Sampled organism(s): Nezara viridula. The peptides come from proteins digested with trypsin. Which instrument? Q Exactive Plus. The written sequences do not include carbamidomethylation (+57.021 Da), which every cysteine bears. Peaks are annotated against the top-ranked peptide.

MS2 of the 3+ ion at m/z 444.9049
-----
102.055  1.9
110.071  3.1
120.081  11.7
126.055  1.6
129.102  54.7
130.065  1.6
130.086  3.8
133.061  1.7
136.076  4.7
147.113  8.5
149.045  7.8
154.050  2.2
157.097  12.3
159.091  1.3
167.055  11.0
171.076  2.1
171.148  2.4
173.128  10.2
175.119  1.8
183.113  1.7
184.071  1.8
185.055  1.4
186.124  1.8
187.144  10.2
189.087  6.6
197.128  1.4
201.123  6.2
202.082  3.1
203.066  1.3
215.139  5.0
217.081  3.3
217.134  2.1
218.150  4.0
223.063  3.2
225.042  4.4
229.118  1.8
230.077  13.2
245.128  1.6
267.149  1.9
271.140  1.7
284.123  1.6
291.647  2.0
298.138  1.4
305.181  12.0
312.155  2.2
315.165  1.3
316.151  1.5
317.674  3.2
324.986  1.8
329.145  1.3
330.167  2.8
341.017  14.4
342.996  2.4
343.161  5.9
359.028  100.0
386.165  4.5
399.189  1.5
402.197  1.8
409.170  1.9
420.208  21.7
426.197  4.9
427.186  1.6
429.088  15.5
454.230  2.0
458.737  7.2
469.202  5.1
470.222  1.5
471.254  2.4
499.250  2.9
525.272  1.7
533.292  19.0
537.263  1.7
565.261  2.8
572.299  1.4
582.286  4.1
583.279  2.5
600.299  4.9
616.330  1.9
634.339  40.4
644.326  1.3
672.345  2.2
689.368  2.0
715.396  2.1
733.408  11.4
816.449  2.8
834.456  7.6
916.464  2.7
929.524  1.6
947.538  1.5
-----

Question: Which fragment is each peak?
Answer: a2 129.102, y1-NH3 130.086, y1 147.113, b2 157.097, int. DS-H2O 185.055, int. LT-CO 187.144, int. LT-H2O 197.128, y2-NH3 201.123, int. ND-CO 202.082, int. DS 203.066, int. LT 215.139, y2 218.150, int. DL 229.118, int. ND 230.077, y5²⁺ 267.149, b3 271.140, int. LDS-H2O 298.138, y3 305.181, int. DLT-H2O 312.155, int. LDS 316.151, y6²⁺ 317.674, int. VND 329.145, int. DLT 330.167, int. NDL 343.161, b4 386.165, y4-H2O 402.197, y4 420.208, a5 471.254, b5 499.250, y5 533.292, a6 572.299, b6-H2O 582.286, b6 600.299, y6-H2O 616.330, y6 634.339, y7-H2O 715.396, y7 733.408, y8-H2O 816.449, y8 834.456, y9-H2O 929.524, y9 947.538

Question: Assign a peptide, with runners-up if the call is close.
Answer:
1. GVNDLTVTLDSAK - 99%

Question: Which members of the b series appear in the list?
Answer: b2, b3, b4, b5 and b6.